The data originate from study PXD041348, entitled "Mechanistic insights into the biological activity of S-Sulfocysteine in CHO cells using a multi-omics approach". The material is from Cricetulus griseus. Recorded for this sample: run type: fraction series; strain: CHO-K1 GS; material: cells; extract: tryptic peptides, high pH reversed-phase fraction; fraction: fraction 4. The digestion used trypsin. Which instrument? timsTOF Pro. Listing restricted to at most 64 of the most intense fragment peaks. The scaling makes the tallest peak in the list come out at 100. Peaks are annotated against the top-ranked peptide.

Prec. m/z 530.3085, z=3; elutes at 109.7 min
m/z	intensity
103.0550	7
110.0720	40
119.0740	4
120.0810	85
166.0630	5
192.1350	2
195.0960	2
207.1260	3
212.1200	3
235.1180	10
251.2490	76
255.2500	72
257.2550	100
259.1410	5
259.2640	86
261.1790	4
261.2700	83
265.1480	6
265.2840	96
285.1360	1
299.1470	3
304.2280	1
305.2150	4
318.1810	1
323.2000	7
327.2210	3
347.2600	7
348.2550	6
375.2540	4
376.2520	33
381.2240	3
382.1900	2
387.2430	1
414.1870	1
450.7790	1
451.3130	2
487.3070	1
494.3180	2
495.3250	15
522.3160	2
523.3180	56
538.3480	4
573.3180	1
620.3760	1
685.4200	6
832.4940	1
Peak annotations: 451.3130 y1; 538.3480 y2; 685.4200 y3; 832.4940 y4; 376.2520 b1; 523.3180 b2; 620.3760 b3; 348.2550 a1; 495.3250 a2; 382.1900 FPH internal; 110.0720 imm(H); 120.0810 imm(F); 305.2150 cleaved tag
Peptide: (+304.21)-AFPHFFSK(+304.21)
Assignment confidence: 0.99
PTMs: a TMTpro tag on the N-terminus and a TMTpro tag on K8; Formula: C66[13C]14H115N13[15N]4O16; Mass error: -1.4 ppm; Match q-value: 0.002; Taxon: Cricetulus griseus; Observed mass: 1587.904 Da; Residues the ladder does not order: none